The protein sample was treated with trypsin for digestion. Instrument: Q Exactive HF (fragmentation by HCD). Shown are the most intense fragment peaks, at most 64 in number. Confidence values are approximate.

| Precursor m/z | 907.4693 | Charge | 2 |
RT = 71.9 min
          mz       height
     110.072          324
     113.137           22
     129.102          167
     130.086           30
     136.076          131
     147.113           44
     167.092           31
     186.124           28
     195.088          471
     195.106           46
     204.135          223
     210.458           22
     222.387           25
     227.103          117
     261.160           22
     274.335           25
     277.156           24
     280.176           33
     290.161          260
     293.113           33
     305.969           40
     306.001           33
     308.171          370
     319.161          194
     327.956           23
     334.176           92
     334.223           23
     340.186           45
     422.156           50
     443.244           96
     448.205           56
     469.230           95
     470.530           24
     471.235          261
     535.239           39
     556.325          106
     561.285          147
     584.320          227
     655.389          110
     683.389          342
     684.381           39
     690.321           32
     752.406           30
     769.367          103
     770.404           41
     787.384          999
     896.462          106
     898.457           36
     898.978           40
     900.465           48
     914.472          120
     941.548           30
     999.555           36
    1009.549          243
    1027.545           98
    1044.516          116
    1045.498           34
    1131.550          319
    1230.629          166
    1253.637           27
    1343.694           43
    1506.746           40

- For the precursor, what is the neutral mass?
  The expression (m/z − 1.00728) × 2 evaluates to 1812.924 Da.

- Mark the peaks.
  - H immonium, 110.072
- y1-H2O, 129.102
- y1-NH3, 130.086
- Y immonium, 136.076
- y1, 147.113
- a2, 167.092
- y2-H2O, 186.124
- b2, 195.088
- y2, 204.135
- int(PE), 227.103
- int(IY), 277.156
- a3, 280.176
- b3-H2O, 290.161
- b3, 308.171
- y3, 319.161
- int(GIY), 334.176
- int(IPE), 340.186
- y4, 448.205
- int(PELE), 469.230
- b4, 471.235
- a5, 556.325
- y5, 561.285
- b5, 584.320
- a6, 655.389
- b6, 683.389
- y6, 690.321
- b7-H2O, 752.406
- y7-H2O, 769.367
- y7, 787.384
- b9-H2O, 896.462
- parent-H2O^2, 898.457
- y8, 900.465
- b9, 914.472
- a10, 999.555
- b10-H2O, 1009.549
- b10, 1027.545
- y10, 1044.516
- y11, 1131.550
- y12, 1230.629
- b12, 1253.637
- y13, 1343.694
- y14, 1506.746

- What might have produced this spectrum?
  HGIYLVSGSIPELEDGK
Confidence: confident, 99%

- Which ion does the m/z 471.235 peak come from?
  It is b4 at m/z 471.235: the first 4 residues (HGIY), charge 1+.

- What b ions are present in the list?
  b2, b3, b4, b5, b6, b9, b10 and b12.

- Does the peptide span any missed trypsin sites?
  Count: 0.